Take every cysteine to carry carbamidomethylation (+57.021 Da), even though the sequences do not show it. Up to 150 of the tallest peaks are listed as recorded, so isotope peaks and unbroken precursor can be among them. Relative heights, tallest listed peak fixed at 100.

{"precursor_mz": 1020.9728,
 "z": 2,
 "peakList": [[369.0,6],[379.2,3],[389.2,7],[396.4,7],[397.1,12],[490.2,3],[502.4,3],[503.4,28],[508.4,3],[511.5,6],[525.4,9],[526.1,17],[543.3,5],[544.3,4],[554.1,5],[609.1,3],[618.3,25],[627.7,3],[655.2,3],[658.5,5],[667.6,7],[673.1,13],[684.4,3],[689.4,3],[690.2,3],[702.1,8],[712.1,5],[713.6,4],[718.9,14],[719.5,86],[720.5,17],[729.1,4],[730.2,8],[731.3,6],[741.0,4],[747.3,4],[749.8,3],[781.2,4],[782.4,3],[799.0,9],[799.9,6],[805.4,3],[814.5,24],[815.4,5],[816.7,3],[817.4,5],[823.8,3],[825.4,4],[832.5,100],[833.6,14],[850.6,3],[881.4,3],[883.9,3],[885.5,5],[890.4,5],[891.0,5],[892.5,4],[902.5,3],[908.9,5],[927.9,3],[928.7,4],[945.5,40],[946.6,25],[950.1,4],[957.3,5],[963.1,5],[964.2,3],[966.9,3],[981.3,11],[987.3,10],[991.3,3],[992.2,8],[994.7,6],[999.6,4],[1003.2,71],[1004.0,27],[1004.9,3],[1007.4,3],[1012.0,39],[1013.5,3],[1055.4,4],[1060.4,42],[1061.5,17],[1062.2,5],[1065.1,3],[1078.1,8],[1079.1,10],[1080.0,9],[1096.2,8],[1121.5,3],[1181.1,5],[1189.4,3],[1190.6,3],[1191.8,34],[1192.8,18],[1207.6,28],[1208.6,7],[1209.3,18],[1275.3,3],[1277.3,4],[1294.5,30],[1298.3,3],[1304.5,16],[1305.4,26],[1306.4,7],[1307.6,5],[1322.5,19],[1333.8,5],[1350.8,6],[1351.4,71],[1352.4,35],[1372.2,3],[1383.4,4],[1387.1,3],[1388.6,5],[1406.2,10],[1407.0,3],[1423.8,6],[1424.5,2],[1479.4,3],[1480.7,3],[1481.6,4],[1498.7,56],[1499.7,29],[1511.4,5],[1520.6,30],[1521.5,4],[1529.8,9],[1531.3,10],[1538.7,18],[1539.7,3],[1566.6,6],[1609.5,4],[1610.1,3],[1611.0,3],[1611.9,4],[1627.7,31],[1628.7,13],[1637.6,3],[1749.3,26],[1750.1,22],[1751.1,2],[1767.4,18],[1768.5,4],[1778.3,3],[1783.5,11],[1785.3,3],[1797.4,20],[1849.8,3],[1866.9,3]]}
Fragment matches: y7 = 832.5 | y6 = 719.5 | y12 = 1351.4 | y13 = 1498.7 | y9 = 1060.4 | y8 = 945.5 | p-H2O^2 = 1012.0 | y12 iso1 = 1352.4 | y14 = 1627.7 | y11 = 1294.5 | b14-H2O = 1520.6 | y13 iso1 = 1499.7 | y4 = 503.4 | y10 = 1207.6 | y8 iso1 = 946.6 | y5 = 618.3 | y14^2 = 814.5 | b12 = 1322.5 | b14 = 1538.7 | b11 = 1209.3 | b5-NH3 = 526.1 | y9 iso1 = 1061.5 | y6 iso1 = 720.5 | b12-H2O = 1304.5 | y7 iso1 = 833.6 | y14 iso1 = 1628.7 | b6-NH3 = 673.1 | b4-NH3 = 397.1 | b9 = 981.3 | b5-H2O = 525.4 | b7-NH3 = 730.2 | y3 = 389.2 | y10 iso1 = 1208.6 | b13 = 1423.8 | b5 = 543.3 | b8-NH3 = 817.4 | b7 = 747.3 | y13-H2O = 1480.7 | b17 = 1866.9 | b14 iso1 = 1539.7 | b6 = 690.2 | b17-NH3 = 1849.8
Suggested sequence: QEGVEFGSFDILTDNDVR
Estimated confidence: 0.99
Elemental formula: C88H133N23O33
Error: -6.2 ppm
Bonds covered: 13 of 17
Neutral mass: 2039.931 Da
Stretches of unproven order: Q1-V4, D16-V17

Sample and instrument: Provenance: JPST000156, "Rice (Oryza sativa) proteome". Source species: Oryza sativa. Recorded for this sample: material: undifferentiated cultured cells; extract: tryptic digest; fraction: IEF fraction 1. Proteins were digested with trypsin. Acquisition was done on LTQ Orbitrap. MS2 resolution: low (0.5 m/z tolerance).